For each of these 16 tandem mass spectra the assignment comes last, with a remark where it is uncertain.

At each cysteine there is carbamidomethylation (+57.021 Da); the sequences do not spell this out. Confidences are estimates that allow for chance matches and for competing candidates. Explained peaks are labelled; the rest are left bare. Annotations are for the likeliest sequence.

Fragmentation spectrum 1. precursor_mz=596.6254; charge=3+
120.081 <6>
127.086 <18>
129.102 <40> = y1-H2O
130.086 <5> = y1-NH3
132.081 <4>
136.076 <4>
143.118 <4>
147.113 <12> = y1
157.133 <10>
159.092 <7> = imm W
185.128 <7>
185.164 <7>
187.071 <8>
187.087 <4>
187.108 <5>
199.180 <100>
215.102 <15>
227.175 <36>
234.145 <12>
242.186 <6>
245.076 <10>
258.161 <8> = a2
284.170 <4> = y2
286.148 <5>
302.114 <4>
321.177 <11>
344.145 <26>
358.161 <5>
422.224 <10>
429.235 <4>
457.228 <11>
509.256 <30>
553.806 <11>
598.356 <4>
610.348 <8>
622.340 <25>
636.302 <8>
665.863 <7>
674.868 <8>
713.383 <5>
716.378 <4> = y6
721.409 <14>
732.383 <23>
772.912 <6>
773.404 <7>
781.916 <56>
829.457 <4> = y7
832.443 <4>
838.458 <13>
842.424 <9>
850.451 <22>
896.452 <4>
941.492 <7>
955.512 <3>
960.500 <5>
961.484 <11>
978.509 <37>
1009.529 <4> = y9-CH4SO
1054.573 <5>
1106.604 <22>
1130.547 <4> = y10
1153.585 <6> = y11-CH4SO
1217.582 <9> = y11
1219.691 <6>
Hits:
- VWDAVSGDELM[Oxidation]TLAHK, 0.90
Explained intensity: 13%
Cleavages seen: 6 of 15

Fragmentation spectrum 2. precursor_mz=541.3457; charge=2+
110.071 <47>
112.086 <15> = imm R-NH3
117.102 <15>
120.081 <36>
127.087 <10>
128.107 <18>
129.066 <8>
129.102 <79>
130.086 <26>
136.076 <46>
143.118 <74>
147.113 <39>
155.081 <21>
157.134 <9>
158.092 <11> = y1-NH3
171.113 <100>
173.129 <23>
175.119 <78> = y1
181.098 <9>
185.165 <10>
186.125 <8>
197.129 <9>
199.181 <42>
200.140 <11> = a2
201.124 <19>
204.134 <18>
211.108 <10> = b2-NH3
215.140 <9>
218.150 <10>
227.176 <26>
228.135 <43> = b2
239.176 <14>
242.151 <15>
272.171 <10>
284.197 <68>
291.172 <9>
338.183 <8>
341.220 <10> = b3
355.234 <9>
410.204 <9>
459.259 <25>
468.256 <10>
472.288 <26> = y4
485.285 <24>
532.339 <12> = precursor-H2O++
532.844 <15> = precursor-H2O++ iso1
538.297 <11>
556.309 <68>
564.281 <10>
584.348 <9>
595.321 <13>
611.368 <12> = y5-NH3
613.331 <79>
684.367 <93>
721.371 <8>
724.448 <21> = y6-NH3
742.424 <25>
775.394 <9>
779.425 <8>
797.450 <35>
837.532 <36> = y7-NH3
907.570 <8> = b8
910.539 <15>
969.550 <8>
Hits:
- VQLLRPLSR, 0.90
Explained intensity: 19%
Cleavages seen: 4 of 8

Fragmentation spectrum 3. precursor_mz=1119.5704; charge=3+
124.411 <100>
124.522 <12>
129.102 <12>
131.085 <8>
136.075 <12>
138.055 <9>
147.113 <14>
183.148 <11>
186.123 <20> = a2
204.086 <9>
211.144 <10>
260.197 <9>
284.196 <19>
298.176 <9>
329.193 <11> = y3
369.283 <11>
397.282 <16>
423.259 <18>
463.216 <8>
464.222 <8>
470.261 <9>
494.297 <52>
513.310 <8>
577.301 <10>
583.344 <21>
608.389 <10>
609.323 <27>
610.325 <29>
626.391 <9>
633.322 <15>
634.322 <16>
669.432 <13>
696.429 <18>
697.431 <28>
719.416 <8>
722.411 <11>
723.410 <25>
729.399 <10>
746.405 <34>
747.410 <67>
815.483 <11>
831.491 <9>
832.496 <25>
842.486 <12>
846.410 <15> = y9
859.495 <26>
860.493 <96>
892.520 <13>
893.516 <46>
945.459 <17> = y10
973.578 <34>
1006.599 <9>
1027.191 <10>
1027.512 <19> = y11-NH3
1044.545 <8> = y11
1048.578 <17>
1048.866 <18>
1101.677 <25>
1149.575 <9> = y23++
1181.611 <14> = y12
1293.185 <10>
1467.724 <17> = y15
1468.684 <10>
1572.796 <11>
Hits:
- NVPLSSGSGFIM[Oxidation]SEAGLIITNAHVVSSNSAAPGR, 0.60

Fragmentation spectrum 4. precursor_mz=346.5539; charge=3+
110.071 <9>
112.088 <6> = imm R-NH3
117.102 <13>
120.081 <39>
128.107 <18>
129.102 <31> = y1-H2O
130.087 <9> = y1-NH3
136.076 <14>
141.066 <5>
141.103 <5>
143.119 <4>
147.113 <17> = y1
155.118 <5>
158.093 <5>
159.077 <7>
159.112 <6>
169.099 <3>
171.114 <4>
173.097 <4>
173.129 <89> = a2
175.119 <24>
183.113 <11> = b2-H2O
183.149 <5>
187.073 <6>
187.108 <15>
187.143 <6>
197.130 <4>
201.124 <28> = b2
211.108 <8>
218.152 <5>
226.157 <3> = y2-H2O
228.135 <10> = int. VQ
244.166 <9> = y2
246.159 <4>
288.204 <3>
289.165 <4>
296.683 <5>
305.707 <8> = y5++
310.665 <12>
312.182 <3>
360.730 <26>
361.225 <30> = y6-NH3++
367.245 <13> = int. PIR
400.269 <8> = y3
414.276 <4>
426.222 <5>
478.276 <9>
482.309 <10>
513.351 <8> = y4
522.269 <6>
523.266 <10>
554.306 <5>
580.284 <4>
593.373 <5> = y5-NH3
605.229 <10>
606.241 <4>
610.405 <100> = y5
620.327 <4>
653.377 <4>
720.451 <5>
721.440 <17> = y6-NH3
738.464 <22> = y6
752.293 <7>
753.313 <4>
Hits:
- VTVQPIRPK, 0.99
Explained intensity: 54%
Cleavages seen: 7 of 8

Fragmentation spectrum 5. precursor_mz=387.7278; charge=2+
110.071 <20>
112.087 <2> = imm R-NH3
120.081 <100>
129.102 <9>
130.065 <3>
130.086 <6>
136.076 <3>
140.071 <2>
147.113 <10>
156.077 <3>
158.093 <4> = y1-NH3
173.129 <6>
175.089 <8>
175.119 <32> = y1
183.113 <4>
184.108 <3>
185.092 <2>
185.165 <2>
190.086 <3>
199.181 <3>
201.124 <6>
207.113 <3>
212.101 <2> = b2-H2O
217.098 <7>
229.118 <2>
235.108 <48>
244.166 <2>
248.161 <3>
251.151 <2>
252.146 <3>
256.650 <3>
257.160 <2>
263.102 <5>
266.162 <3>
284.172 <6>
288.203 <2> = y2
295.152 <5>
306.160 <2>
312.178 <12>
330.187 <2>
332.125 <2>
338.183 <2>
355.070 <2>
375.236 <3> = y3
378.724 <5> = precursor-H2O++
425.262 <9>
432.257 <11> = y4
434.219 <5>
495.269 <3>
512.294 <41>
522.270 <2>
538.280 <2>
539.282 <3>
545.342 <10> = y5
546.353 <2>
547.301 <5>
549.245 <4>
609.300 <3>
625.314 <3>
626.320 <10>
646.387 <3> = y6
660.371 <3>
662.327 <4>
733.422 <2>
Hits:
- QTLGSLR, 0.90
Explained intensity: 15%
Cleavages seen: 6 of 6

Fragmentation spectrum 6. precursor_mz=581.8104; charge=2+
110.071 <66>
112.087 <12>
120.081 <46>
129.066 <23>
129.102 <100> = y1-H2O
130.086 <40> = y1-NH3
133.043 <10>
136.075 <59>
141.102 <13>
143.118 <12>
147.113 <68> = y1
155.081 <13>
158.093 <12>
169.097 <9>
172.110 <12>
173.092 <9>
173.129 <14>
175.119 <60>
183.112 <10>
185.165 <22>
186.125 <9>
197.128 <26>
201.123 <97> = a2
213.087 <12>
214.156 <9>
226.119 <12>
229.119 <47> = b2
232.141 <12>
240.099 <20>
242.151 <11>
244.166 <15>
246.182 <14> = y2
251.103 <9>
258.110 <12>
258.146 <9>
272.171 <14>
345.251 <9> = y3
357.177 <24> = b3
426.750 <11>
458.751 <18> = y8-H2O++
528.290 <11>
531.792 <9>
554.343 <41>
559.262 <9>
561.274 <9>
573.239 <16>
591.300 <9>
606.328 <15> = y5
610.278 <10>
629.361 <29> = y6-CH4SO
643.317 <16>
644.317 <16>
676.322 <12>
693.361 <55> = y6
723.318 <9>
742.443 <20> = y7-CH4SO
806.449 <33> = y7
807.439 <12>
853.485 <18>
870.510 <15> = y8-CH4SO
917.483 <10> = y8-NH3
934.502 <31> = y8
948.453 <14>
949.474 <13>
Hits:
- VEQLSNM[Oxidation]VVK, 0.99
Explained intensity: 44%
Cleavages seen: 7 of 9

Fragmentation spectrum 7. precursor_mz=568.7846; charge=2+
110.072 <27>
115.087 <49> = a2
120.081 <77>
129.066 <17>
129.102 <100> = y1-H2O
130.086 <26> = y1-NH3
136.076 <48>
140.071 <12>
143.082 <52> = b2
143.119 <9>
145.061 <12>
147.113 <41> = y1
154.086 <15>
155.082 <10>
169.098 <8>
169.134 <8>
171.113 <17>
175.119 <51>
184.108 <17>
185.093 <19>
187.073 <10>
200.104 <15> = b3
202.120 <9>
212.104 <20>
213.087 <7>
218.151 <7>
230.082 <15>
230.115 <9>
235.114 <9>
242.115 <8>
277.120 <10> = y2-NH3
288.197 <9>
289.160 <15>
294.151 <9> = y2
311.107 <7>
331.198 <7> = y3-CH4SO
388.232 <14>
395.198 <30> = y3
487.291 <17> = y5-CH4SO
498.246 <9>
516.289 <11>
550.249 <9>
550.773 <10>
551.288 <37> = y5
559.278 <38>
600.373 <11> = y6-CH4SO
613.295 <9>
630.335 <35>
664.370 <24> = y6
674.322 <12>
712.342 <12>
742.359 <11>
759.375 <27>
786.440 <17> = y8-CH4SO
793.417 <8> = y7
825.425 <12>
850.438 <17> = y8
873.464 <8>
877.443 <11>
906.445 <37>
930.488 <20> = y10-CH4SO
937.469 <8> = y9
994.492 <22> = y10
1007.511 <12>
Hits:
- AAGSGELGVTM[Oxidation]K, 0.99
Explained intensity: 41%
Cleavages seen: 9 of 11

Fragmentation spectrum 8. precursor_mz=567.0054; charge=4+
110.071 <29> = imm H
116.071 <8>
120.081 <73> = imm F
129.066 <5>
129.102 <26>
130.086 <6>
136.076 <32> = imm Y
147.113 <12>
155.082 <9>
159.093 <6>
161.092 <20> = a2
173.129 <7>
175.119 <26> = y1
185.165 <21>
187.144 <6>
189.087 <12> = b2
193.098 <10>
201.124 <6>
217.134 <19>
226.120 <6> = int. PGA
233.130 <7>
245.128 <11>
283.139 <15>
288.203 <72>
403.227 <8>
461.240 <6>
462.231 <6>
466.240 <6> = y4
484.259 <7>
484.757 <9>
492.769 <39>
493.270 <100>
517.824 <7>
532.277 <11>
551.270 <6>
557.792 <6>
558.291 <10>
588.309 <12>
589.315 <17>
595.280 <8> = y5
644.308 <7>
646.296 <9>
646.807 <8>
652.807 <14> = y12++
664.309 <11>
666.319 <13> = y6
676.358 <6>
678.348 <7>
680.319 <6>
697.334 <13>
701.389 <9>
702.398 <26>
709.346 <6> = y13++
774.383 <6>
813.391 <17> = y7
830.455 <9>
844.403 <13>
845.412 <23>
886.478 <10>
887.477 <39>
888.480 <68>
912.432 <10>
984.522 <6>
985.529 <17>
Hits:
- TSPYDHM[Oxidation]LPGAEHFAEYAGR, 0.90
Explained intensity: 25%
Cleavages seen: 8 of 19

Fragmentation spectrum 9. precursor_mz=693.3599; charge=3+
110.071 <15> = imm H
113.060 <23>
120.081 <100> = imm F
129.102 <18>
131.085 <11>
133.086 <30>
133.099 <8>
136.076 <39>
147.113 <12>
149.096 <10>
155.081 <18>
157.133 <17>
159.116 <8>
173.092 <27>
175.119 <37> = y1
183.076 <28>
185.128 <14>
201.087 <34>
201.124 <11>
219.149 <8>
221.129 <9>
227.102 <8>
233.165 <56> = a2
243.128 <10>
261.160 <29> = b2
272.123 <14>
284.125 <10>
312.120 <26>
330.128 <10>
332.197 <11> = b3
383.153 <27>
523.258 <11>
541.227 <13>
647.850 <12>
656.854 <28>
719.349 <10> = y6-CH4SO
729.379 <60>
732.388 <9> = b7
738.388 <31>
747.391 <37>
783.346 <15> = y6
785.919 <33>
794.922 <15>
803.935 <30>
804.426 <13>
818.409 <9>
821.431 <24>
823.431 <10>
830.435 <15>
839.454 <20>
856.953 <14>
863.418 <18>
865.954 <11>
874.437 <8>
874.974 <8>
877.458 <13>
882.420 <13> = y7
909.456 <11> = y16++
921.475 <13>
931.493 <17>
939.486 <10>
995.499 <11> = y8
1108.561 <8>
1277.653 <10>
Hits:
- FLALEASTHLLVFGM[Oxidation]EQR, 0.90
Explained intensity: 26%
Cleavages seen: 7 of 17

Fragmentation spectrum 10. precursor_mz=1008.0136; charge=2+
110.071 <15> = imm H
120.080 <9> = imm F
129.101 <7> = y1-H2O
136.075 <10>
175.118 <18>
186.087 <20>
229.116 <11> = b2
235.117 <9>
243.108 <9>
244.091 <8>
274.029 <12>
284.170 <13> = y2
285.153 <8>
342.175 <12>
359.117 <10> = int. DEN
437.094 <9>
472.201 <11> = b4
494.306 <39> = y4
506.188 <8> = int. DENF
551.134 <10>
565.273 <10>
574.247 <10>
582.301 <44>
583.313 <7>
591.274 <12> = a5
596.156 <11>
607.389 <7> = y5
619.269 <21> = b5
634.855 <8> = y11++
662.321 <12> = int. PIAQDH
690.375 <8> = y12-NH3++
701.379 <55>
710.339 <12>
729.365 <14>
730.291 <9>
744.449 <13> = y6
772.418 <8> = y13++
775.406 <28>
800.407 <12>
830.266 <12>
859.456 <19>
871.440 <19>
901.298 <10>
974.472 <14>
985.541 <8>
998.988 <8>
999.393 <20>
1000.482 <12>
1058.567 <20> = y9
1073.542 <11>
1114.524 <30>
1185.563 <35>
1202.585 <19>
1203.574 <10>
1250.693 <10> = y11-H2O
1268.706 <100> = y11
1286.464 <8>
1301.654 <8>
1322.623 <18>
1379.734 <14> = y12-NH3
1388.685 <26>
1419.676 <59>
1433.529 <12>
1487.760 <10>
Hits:
- LDENFQPIAQDHLPLHK, 0.90
Explained intensity: 33%
Cleavages seen: 9 of 16

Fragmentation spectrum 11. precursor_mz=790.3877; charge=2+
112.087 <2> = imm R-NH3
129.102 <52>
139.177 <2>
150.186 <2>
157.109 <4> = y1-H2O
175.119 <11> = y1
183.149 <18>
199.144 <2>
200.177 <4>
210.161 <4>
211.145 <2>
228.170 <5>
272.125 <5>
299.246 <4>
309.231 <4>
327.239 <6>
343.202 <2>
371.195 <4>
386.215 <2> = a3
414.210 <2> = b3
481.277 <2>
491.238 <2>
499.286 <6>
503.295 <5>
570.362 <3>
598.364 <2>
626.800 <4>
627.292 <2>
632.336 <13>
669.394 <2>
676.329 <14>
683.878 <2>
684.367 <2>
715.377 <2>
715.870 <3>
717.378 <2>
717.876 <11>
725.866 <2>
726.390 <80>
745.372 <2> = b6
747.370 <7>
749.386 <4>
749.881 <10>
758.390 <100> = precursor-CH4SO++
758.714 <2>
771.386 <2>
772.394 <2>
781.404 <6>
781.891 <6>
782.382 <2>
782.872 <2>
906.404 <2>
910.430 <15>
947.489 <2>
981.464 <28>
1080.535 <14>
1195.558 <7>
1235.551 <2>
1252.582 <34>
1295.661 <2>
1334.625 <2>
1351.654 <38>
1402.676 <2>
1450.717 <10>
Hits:
- RQEM[Oxidation]AIQQSLGM[Oxidation]R, 0.90
Explained intensity: 20%
Cleavages seen: 3 of 12

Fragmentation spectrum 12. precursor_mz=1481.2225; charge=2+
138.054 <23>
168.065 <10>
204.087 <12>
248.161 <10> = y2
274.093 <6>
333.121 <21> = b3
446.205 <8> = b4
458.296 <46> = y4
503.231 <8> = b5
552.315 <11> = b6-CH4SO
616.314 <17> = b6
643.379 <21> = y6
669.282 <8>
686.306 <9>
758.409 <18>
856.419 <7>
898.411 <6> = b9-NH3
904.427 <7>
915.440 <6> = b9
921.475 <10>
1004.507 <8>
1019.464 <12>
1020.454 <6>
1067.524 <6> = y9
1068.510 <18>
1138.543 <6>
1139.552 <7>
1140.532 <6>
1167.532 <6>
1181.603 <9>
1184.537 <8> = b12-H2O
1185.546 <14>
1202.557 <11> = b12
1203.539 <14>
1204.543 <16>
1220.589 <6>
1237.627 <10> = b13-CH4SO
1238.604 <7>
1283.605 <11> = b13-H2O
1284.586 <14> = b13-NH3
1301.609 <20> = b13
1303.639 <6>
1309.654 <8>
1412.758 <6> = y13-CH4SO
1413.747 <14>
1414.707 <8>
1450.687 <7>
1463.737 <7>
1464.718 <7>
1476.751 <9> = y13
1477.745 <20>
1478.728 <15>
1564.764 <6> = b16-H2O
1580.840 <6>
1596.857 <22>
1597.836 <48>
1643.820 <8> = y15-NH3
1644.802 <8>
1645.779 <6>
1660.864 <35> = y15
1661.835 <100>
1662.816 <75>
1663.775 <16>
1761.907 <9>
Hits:
- M[Oxidation]GQLGLGNQTDAVPSPAQIM[Oxidation]YNGQPITK, 0.90
Explained intensity: 32%
Cleavages seen: 12 of 27

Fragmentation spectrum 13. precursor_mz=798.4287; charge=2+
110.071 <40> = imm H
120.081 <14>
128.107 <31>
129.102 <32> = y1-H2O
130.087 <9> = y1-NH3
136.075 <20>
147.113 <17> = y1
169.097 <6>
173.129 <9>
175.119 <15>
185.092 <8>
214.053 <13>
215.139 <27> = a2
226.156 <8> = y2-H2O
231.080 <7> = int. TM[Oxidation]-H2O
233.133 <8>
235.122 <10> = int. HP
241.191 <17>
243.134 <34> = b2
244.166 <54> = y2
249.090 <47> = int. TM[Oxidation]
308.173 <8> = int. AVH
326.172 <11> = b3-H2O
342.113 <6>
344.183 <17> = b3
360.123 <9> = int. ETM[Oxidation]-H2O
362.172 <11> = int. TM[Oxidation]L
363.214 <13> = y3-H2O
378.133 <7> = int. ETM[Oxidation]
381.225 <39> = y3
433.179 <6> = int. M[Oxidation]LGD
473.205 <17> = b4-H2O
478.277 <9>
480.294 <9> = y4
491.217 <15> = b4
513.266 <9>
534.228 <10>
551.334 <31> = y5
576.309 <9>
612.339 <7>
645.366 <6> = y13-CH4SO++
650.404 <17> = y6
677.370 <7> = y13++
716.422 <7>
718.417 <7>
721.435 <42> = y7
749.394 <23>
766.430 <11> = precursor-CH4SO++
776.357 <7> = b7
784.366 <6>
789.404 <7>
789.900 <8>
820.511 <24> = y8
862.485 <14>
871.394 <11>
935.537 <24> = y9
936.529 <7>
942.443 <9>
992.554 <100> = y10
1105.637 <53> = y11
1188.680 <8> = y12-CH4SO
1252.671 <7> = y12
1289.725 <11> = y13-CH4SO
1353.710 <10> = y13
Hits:
- IETM[Oxidation]LGDVAVAVHPK, 0.99
Explained intensity: 74%
Cleavages seen: 13 of 14

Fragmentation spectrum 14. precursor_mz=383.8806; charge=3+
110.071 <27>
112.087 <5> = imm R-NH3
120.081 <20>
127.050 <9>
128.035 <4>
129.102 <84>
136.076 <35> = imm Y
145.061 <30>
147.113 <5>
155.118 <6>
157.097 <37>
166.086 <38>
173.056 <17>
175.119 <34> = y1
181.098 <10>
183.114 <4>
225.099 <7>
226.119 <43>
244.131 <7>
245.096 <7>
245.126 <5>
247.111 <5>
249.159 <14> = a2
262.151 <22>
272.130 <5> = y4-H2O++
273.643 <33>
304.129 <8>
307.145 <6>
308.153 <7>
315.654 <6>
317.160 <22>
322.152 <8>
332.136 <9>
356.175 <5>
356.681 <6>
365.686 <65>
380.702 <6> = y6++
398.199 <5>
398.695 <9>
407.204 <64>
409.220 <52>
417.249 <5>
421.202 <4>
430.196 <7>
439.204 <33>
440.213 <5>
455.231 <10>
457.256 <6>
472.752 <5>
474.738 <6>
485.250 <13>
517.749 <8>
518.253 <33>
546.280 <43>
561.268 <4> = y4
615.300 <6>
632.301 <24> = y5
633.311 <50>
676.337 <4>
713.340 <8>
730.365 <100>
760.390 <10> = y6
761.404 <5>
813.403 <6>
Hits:
- LYLKAEQER, 0.90
Explained intensity: 12%
Cleavages seen: 4 of 8

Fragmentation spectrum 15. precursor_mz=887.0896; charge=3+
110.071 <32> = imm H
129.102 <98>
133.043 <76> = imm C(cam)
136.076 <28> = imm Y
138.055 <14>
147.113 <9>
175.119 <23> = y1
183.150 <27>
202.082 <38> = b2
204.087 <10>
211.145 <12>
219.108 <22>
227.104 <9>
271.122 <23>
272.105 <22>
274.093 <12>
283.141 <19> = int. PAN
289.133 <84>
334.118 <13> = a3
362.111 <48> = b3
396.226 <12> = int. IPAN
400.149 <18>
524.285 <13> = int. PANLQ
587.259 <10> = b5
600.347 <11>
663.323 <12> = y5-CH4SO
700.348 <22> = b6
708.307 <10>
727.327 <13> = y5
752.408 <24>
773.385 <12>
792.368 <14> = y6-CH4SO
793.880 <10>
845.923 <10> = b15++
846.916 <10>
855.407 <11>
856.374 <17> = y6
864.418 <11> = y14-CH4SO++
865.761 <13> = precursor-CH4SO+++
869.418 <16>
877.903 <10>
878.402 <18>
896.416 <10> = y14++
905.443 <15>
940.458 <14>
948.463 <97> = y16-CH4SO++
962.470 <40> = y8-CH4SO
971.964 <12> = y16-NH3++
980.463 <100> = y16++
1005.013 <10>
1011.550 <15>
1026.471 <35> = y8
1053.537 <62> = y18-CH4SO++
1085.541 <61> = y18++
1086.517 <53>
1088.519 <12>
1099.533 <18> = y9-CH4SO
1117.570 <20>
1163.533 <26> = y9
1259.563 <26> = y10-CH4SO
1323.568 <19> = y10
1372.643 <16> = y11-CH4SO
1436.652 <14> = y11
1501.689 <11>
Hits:
- SNCKPIPANLQLCHGIEYQNM[Oxidation]R, 0.99
Explained intensity: 60%
Cleavages seen: 14 of 21

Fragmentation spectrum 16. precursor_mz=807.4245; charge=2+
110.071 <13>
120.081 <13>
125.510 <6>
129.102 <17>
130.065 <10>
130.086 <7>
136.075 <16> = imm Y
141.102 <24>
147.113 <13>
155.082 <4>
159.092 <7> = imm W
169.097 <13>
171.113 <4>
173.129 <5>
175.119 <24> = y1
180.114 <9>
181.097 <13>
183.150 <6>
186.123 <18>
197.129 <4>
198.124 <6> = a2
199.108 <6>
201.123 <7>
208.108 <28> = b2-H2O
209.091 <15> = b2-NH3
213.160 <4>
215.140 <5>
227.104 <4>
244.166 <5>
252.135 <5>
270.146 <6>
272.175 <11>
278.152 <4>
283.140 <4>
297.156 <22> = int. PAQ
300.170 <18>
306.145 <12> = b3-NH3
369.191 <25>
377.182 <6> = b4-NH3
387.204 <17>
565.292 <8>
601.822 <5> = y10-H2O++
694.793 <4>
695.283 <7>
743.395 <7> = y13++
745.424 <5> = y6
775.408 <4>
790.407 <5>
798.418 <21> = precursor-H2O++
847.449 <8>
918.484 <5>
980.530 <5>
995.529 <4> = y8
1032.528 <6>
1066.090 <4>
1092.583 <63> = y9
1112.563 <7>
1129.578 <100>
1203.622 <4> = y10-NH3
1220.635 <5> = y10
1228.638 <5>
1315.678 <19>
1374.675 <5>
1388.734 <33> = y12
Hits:
- QPPAQPSYTWAIVR, 0.99
Explained intensity: 37%
Cleavages seen: 7 of 13

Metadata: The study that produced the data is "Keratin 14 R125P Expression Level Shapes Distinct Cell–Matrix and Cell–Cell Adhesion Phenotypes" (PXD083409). Organism of origin: Homo sapiens. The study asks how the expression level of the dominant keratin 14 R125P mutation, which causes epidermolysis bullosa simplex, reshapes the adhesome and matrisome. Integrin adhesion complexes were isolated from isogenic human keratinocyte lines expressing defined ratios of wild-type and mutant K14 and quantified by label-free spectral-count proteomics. Conditions of this sample: material: integrin adhesion complexes from keratinocytes; time: 72 h culture; extract: DTBP-crosslinked integrin adhesion complex isolation, in-gel trypsin digestion. Proteolysis: trypsin. Instrument = Q Exactive HF.